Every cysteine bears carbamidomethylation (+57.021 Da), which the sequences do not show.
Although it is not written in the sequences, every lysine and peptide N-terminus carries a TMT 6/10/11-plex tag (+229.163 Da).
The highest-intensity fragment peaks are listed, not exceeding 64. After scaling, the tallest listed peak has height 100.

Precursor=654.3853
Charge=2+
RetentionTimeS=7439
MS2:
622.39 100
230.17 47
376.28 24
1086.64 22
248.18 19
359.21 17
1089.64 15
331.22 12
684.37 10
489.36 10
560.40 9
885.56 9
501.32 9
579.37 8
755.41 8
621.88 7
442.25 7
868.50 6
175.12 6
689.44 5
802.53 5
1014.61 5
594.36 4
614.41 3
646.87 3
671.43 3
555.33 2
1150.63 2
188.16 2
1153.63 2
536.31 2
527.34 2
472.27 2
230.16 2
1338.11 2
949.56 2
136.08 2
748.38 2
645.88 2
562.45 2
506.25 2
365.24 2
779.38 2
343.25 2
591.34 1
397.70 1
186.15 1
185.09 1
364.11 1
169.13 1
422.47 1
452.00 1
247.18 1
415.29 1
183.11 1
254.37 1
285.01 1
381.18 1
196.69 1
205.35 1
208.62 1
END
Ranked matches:
1. EM[+15.9949]IEALK	toss-up
2. EM[+15.9949]LEALK	toss-up
The sequence fits with Ile and with Leu.
Precursor neutral mass: 1306.756 Da
Explained peaks (best match): {"p-CH4SO^2": 622.39, "tag ion": 230.17, "y(1)": 376.28, "b(1)": 359.21, "a(1)": 331.22, "b(4)-CH4SO": 684.37, "y(2)": 489.36, "y(3)": 560.40, "y(6)-CH4SO": 885.56, "b(5)-CH4SO": 755.41, "b(2)-CH4SO": 442.25, "b(6)-CH4SO": 868.50, "y(4)": 689.44, "y(5)": 802.53, "y(4)-H2O": 671.43, "b(3)-CH4SO": 555.33, "y(6)": 949.56, "b(4)": 748.38, "p-NH3^2": 645.88, "b(2)": 506.25, "a(3)": 591.34}

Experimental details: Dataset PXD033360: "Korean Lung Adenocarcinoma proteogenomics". Origin (species): Homo sapiens. Protease: trypsin. Mass spectrometer Q Exactive, fragmentation HCD.